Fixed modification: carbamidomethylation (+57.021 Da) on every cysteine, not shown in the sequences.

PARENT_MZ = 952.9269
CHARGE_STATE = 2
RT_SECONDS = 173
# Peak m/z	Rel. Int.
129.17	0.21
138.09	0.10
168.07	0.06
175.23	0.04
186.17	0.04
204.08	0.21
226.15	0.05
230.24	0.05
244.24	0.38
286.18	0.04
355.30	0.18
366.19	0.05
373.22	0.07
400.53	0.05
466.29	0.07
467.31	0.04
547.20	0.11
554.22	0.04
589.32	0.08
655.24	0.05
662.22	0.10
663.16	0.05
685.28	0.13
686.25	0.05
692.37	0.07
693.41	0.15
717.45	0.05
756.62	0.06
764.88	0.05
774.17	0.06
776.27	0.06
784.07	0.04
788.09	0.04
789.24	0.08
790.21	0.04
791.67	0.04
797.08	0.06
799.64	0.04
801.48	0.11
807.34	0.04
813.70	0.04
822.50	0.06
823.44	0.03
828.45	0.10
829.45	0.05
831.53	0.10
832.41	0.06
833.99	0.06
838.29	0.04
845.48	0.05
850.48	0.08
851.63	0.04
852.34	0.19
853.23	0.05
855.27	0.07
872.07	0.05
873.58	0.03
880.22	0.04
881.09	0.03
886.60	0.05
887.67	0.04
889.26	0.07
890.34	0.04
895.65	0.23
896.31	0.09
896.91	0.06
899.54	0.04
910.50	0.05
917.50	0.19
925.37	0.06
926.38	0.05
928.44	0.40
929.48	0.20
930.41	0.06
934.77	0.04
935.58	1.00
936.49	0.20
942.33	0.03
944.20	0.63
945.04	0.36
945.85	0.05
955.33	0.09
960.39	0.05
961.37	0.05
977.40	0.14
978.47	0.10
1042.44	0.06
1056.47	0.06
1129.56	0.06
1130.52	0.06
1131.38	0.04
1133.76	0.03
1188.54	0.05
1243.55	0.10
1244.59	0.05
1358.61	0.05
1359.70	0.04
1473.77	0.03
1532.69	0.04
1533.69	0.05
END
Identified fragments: {"129.17": "y1-H2O", "226.15": "y2-H2O", "244.24": "y2", "286.18": "b3-H2O", "373.22": "y3", "547.20": "b5", "589.32": "y5", "662.22": "b6", "663.16": "b6 M+1", "717.45": "y6", "776.27": "b7", "801.48": "y15++", "831.53": "y8 or b16++", "852.34": "y16++", "895.65": "y17++", "910.50": "y9-H2O", "928.44": "y9", "929.48": "y9 M+1", "944.20": "precursor-H2O++", "960.39": "b9-NH3", "977.40": "b9", "978.47": "b9 M+1", "1042.44": "y10", "1056.47": "b10-H2O", "1129.56": "y11", "1131.38": "b11", "1188.54": "b12", "1243.55": "y12", "1244.59": "y12 M+1", "1358.61": "y13", "1359.70": "y13 M+1", "1532.69": "b15"}
Top hit: DSTKDDNSNPGGKTDEPK
Reliability: 99%
Runners-up: none in contention
Elemental formula: C75H121N23O35 | Error: -0.2 ppm | Explained intensity: 41% | Bonds covered: 13 of 17 | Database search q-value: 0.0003 | Protein: Secretogranin-3 (SCG3, Q8WXD2) | Protein positions: 385-402 | Organism: Homo sapiens | Precursor neutral mass: 1903.839 Da | Order not fixed by the main ion series: K4-D5, P10-G11, T14-D15, P17-K18

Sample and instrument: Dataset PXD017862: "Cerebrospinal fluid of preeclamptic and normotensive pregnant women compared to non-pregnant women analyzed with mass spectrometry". Origin (species): Homo sapiens. CSF (1 mL) taken before anesthetic administration, centrifuged within one hour, stored at -80 °C; label-free LC-MS/MS on an Orbitrap Fusion Lumos. Recorded for this sample: material: cerebrospinal fluid; clinical group: non-pregnant. The digest was prepared with trypsin. Run on Orbitrap Fusion Lumos, fragmented with HCD. Fragment tolerance: 0.5 m/z.